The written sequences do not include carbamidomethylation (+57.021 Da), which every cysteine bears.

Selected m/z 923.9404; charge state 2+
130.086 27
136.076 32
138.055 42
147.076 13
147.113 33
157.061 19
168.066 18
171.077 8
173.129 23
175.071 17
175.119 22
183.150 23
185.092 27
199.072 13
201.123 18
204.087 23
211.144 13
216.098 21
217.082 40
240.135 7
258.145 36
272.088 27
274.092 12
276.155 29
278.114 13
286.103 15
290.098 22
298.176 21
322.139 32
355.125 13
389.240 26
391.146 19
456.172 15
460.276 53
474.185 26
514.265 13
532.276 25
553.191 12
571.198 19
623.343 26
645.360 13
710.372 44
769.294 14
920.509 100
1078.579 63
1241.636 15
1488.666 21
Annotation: 130.086 = y1-NH3; 136.076 = imm(Y); 147.076 = a2; 147.113 = y1; 157.061 = b2-H2O; 173.129 = int(IS-CO); 175.071 = b2; 183.150 = int(PI-CO); 199.072 = int(DT-H2O); 201.123 = int(IS); 211.144 = int(PI); 216.098 = int(TN); 217.082 = int(DT); 258.145 = y2-H2O; 272.088 = b3-H2O; 276.155 = y2; 278.114 = int(NY); 290.098 = b3; 298.176 = int(PIS); 322.139 = int(YGT); 389.240 = y3; 391.146 = b4; 460.276 = y4; 474.185 = b5-H2O; 532.276 = int(PISYA); 623.343 = y5; 645.360 = int(PISYAL); 710.372 = y6; 769.294 = b7; 920.509 = y8; 1078.579 = y10; 1241.636 = y11
Candidate peptides:
* SSDTTNYGTPISYALEK [99%]
Formula: C80H123N19O31; Theoretical neutral mass: 1845.8632 Da; Explained intensity: 77%; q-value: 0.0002; Protein: Sushi, von Willebrand factor type A, EGF and pentraxin domain-containing protein 1 (SVEP1, F6Z058); Species: Equus caballus; Order not fixed by the main ion series: T5-N6, G8-T9, P10-I11

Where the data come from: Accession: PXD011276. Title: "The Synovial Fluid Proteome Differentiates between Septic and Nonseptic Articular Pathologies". Sample organism: Equus caballus. Synovial fluid treated with hyaluronidase, low-abundance proteins enriched with ProteoMiner beads, on-bead trypsin digestion with RapiGest; nano-LC C18 2 h gradient, Q Exactive HF positive DDA top12 HCD; Progenesis QI label-free quantification. Recorded for this sample: material: synovial fluid; health: osteochondrosis; extract: ProteoMiner low-abundance protein enrichment, on-bead tryptic digest. The protein sample was treated with trypsin for digestion.